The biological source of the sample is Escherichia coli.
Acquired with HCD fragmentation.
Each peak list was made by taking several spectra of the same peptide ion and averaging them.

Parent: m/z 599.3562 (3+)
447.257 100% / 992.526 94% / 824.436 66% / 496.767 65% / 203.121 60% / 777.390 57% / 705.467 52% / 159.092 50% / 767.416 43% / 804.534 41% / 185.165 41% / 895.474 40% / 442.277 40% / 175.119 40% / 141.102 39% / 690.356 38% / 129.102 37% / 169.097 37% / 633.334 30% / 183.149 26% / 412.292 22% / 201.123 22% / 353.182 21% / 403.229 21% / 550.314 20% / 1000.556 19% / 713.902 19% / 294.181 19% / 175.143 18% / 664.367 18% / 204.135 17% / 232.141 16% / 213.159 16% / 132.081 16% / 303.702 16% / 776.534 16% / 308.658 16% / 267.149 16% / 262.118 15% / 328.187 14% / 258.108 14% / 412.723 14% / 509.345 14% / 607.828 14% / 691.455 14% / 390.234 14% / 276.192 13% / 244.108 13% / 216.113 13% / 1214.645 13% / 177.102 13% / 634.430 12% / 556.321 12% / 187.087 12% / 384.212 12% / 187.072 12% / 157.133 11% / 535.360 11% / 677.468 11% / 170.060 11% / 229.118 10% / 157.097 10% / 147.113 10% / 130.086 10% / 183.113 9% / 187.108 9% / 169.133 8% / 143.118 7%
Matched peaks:
* 175.119 = y1 +R
* 232.141 = y2 +G
* 442.277 = y4 +PL
* 556.321 = y5 +N
* 767.416 = y7 +PN
* 384.212 = y7^2+
* 824.436 = y8 +G
* 412.723 = y8^2+
* 895.474 = y9 +A
* 992.526 = y10 +P
* 496.767 = y10^2+
* 412.292 = b4
* 509.345 = b5 +P
* 303.702 = b6^2+ +P
* 705.467 = b7 +V
* 804.534 = b8 +V
* 141.102 = b3-H2O^2+
* 143.118 = a2
* 677.468 = a7
* 776.534 = a8
* 294.181 = int. PPV
Peptide: GIKLPPVVPAGPNNPLGR
Est. probability: 99%
Could also be: none in contention
Elemental formula: C82H138N24O21
Calculated mass: 1795.0468 Da
Matched intensity: 40%
Protein match: Probable L,D-transpeptidase YnhG (ynhG, P76193)
Protein positions: 161-178